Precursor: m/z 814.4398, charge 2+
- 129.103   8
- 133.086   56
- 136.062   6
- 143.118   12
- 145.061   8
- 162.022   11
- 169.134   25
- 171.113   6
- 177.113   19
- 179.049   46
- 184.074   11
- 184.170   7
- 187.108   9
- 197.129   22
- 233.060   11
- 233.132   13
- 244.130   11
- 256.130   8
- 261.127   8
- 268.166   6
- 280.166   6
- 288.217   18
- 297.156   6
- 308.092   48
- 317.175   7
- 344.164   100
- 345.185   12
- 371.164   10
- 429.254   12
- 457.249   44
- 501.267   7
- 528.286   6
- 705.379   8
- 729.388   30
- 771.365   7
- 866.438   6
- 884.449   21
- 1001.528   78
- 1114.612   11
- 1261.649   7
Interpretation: AVPVM[Oxidation]IPAQSKDGSIV (probable, 90%)
Modifications: oxidation on M5; Error: -0.0 ppm; Matched intensity: 42%; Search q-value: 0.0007; Source protein: Coxsackievirus and adenovirus receptor homolog (Cxadr, P97792); Protein positions: 350-365; Order not fixed by the main ion series: A1-V2, P7-Q9, S10-V16
Matched peaks: 143.12 a2, 171.11 b2, 268.17 b3, 297.16 int PAQ, 344.16 int PVM[Oxidation], 457.25 int PVM[Oxidation]I, 501.27 y10(2+), 705.38 y7, 729.39 y14(2+), 1001.53 y10, 1114.61 y11, 1261.65 y12

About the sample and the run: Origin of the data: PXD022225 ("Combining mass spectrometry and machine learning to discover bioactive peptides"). The sample is from Mus musculus. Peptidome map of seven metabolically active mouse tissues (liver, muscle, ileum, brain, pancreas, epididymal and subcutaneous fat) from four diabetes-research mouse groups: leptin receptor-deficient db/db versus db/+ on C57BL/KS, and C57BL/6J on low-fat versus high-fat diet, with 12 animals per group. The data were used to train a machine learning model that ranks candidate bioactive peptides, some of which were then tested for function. No protease digestion was performed before the peptides were measured. The experiment used HCD for fragmentation.